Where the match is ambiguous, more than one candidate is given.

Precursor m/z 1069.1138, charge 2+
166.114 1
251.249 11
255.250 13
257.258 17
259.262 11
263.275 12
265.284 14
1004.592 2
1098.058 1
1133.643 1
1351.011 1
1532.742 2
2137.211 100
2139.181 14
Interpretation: (tmtpro)-QIWSGSAVPVEDLK(tmtpro)
Estimated confidence: 60%
Measured neutral mass: 2136.213 Da
Fragment matches:
166.114 1 none
251.249 11 none
255.250 13 none
257.258 17 none
259.262 11 none
263.275 12 none
265.284 14 none
1004.592 2 y6
1098.058 1 none
1133.643 1 b8
1351.011 1 none
1532.742 2 none
2137.211 100 prec
2139.181 14 none

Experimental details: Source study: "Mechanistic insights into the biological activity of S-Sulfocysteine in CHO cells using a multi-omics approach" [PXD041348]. The sample originates from Cricetulus griseus. The sample: run type: fraction series; strain: CHO-K1 GS; material: cells; extract: tryptic peptides, high pH reversed-phase fraction; fraction: fraction 3. Digested with trypsin. Spectrometer: timsTOF Pro.